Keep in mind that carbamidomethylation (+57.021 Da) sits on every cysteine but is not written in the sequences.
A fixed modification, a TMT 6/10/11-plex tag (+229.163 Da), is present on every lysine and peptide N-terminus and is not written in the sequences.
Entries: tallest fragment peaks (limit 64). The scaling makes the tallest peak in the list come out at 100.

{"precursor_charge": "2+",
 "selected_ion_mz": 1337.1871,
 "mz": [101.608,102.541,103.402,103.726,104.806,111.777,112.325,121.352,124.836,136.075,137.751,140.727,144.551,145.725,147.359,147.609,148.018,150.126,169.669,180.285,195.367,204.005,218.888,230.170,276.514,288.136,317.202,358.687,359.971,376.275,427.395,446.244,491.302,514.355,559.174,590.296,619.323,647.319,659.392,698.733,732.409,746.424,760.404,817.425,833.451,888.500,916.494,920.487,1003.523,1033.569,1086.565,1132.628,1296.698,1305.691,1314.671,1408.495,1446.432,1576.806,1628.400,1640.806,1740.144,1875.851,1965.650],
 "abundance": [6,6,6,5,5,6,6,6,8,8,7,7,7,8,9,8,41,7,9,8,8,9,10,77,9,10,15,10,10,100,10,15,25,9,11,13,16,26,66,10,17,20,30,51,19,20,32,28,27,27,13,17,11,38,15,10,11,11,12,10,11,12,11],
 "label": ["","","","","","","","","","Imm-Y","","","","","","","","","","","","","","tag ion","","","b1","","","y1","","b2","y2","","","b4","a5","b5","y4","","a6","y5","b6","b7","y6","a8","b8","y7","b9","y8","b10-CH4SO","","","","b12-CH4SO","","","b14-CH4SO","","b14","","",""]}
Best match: SESGGLGVSM(ox)VEYVLSSSPADK
ID confidence: confident
Also possible: none
PTMs: oxidation on M10
Elemental formula: C109[13C]8H191N25[15N]2O41S
Calculated mass: 2672.3621 Da
Precursor mass error: -0.9 ppm
Matched intensity: 63%
Bonds covered: 15 of 21
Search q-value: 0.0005
Protein: Pumilio homolog 2 (Pum2, Q80U58)
Order not shown by the fragments: S3-G4, M10-V14, P19-A20

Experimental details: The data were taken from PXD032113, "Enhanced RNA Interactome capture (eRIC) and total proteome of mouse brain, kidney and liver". The material is from Mus musculus. Conditions of this sample: strain: C57BL/6J; genotype: wild type. The peptides come from proteins digested with trypsin. Recorded on Orbitrap Fusion Lumos.